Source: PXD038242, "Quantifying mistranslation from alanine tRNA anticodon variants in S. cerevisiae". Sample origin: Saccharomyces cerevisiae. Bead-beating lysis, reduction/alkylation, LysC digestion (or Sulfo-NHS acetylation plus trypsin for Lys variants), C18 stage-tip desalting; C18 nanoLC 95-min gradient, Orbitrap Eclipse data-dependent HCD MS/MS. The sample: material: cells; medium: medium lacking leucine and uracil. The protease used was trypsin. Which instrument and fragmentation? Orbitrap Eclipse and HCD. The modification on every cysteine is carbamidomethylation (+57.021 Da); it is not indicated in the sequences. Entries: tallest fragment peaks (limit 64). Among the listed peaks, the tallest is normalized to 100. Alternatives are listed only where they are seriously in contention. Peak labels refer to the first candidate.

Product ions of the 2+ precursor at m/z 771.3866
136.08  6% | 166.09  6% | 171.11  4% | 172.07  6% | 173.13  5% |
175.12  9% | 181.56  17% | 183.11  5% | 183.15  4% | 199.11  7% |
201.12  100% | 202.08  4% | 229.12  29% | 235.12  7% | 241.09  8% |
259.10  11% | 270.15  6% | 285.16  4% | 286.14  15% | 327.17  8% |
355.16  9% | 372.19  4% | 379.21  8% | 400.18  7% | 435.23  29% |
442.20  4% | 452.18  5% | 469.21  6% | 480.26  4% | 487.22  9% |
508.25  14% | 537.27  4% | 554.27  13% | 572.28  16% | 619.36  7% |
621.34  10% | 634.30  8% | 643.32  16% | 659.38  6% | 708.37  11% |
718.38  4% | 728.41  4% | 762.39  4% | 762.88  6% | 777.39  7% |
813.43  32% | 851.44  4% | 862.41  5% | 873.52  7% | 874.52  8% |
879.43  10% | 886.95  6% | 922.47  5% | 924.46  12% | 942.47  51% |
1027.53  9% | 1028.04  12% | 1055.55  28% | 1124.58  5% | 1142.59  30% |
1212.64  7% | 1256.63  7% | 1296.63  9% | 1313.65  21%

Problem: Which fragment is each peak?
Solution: 166.09 [y1] | 435.23 [y4] | 572.28 [y5] | 643.32 [y6] | 813.43 [y7] | 942.47 [y8] | 1055.55 [y9] | 1142.59 [y10] | 1256.63 [y11] | 1313.65 [y12] | 229.12 [b2] | 286.14 [b3] | 400.18 [b4] | 487.22 [b5] | 554.27 [b10²⁺] | 924.46 [y8-H2O] | 1124.58 [y10-H2O] | 1296.63 [y12-NH3] | 469.21 [b5-H2O] | 201.12 [a2] | 372.19 [a4] | 762.39 [prec-H2O²⁺] | 762.88 [prec-NH3²⁺] | 171.11 [int. LG] | 172.07 [int. GN] | 199.11 [int. PT] | 202.08 [int. NS] | 235.12 [int. HP] | 241.09 [int. GNS-H2O] | 259.10 [int. GNS] | 270.15 [int. PTA] | 285.16 [int. LGN] | 379.21 [int. K[+42.0106]AH] | 508.25 [int. EK[+42.0106]AH]

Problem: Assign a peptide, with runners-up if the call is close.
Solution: DLGNSLEK[+42.0106]AHPTAF
Certainty: high, 99%

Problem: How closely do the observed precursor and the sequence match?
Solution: Theoretical m/z 771.3834; mass error +4.2 ppm.